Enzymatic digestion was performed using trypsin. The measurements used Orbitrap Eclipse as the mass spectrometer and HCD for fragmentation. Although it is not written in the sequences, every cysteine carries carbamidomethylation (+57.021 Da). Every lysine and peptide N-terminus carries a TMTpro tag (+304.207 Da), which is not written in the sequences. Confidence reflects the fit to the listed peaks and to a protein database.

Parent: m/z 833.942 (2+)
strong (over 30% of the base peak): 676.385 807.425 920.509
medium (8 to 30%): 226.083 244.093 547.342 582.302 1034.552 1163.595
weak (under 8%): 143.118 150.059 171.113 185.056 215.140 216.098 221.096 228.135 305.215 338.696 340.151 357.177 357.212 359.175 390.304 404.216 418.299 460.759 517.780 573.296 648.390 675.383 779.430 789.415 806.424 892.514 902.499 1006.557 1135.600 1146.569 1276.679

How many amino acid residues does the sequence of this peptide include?
Peptide length = 12 residues.

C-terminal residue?
Methionine (M).

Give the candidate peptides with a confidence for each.
LEEMINELAVAM
Probability: 0.99

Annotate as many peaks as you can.
143.118 [AV-CO internal]; 150.059 [y1]; 171.113 [AV internal]; 216.098 [NE-CO internal]; 221.096 [y2]; 226.083 [NE-H2O internal]; 228.135 [IN internal]; 244.093 [NE internal]; 305.215 [tag ion]; 357.177 [INE internal]; 359.175 [MIN internal]; 390.304 [a1]; 418.299 [b1]; 547.342 [b2]; 648.390 [a3]; 676.385 [b3]; 779.430 [a4]; 789.415 [b4-H2O]; 807.425 [b4]; 892.514 [a5]; 902.499 [b5-H2O]; 920.509 [b5]; 1006.557 [a6]; 1034.552 [b6]; 1135.600 [a7]; 1146.569 [b7-NH3]; 1163.595 [b7]; 1276.679 [b8]

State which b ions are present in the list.
b1, b2, b3, b4, b5, b6, b7 and b8.